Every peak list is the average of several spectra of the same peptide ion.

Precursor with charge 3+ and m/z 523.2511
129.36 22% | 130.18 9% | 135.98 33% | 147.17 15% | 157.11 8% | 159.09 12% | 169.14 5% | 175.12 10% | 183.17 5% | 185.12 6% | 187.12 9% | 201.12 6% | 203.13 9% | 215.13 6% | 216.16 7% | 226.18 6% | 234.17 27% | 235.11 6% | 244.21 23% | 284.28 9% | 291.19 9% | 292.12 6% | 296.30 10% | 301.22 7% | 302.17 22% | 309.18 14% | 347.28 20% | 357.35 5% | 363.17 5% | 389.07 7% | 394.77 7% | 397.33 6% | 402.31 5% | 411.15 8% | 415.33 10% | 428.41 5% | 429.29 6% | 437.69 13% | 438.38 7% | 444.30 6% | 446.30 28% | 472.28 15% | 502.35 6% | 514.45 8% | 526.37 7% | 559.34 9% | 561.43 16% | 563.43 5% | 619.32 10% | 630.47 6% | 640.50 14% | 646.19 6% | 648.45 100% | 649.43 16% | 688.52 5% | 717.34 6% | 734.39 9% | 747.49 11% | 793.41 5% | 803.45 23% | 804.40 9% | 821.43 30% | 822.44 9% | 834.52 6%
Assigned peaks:
- 135.98: Imm-Y
- 147.17: y1
- 216.16: y2-H2O
- 234.17: y2
- 291.19: b3-H2O
- 309.18: b3
- 347.28: y3
- 411.15: b7^2
- 428.41: y4-H2O
- 429.29: y4-NH3
- 444.30: a4
- 446.30: y4
- 472.28: b4
- 561.43: y5
- 619.32: b5
- 648.45: y6
- 649.43: y6 13C
- 717.34: b6-NH3
- 734.39: b6
- 747.49: y7
- 821.43: b7
- 822.44: b7 13C
- 834.52: y8
Likeliest peptide: GNHYFDSVSDVLSK
ID confidence: near certain, 99%
Explained intensity: 53%
Bond coverage: 11 of 13
Order taken from the database: G1-H3

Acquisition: Species of origin: Zea mays. Tandem mass spectra were obtained by HCD. Fragment m/z values are accurate only to about 0.5.